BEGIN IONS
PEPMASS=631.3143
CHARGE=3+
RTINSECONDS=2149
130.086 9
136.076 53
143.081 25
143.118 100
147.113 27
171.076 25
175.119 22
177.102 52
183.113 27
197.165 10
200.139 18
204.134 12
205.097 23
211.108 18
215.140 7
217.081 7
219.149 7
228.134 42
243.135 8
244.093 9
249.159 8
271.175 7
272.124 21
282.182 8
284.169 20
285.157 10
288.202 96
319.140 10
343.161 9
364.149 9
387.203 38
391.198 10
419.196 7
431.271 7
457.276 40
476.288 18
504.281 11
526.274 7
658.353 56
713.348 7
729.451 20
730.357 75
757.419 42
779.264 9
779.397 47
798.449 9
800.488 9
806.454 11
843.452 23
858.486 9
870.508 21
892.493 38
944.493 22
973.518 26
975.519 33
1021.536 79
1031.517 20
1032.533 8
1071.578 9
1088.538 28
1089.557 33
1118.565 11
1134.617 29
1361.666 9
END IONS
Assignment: LNGFVDQSSTIGFNQHK
Confidence: 0.99
Mods: none | Molecular formula: C83H126N24O27 | Calculated monoisotopic mass: 1890.9224 Da | Explained intensity: 22% | Bonds covered: 11 of 16 | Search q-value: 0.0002 | Neutral mass: 1890.921 Da
Assigned peaks:
130.086,y1-NH3
147.113,y1
200.139,a2
211.108,b2-NH3
228.134,b2
284.169,y2
285.157,b3
319.140,internal NGF
343.161,internal VDQ
526.274,y4
713.348,y6-NH3
730.357,y6
843.452,y7
944.493,y8
1031.517,y9
1118.565,y10
1361.666,y12
Apparently also in the isolation window: GGLYLVGGSPGVGK/2 at m/z 630.85, with y2 204.134, b4 391.198, y5 457.276, b5 504.281, y8 658.353, y9 757.419, y10 870.508

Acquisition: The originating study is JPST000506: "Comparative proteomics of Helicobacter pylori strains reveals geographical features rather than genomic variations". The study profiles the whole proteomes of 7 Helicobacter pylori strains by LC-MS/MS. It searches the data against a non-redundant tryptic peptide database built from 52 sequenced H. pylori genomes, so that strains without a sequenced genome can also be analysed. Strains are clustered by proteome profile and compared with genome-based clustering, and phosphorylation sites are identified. Sample details: organism: Helicobacter pylori. The digestion used trypsin.